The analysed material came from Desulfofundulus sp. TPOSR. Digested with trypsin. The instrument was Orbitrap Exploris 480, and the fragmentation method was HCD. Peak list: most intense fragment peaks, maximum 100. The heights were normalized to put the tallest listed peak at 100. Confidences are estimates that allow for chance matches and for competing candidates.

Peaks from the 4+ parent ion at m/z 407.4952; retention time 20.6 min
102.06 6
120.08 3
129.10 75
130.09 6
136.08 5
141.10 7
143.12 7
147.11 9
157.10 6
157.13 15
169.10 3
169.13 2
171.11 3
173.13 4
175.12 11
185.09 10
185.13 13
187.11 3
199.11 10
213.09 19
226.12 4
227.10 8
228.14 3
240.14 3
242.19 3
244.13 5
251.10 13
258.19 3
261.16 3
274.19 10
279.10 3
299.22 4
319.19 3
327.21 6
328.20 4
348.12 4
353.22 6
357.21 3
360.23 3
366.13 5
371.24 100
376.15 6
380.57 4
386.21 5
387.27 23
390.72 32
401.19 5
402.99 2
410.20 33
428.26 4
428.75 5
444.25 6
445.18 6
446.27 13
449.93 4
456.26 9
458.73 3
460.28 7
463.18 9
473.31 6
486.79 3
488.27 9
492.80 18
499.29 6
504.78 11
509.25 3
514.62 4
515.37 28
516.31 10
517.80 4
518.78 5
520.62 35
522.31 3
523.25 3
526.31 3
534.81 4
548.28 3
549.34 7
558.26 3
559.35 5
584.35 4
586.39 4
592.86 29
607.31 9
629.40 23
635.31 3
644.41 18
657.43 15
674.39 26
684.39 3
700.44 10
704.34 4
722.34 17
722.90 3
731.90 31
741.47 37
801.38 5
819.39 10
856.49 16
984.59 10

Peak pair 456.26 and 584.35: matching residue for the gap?
Measured gap 128.09 versus residue mass 128.09: a match to lysine (K).

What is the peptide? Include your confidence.
RGIEKAVDKAVEAIK 99%

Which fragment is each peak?
m/z 371.24: y7-NH3(2+)
m/z 129.10: y1-H2O
m/z 741.47: y7-NH3
m/z 856.49: y8-NH3
m/z 147.11: y1
m/z 456.26: b4
m/z 460.28: y4
m/z 102.06: E immonium
m/z 327.21: b3
m/z 130.09: y1-NH3
m/z 499.29: b9(2+)
m/z 559.35: y5
m/z 428.75: y8-NH3(2+)
m/z 534.81: b10(2+)
m/z 584.35: b5
m/z 428.26: a4
m/z 328.20: b6(2+)
m/z 299.22: a3
m/z 486.79: y9(2+)
m/z 319.19: b6-H2O(2+)
m/z 242.19: y2-H2O
m/z 684.39: b13(2+)
m/z 522.31: y10(2+)
m/z 402.99: p-H2O(4+)
Apparently also in the isolation window: APDYSIKDPEKLVR/4 at m/z 408.48, with b2 169.10, y1 175.12, y2 274.19, y3 387.27, y4 515.37, y5 644.41, y8 984.59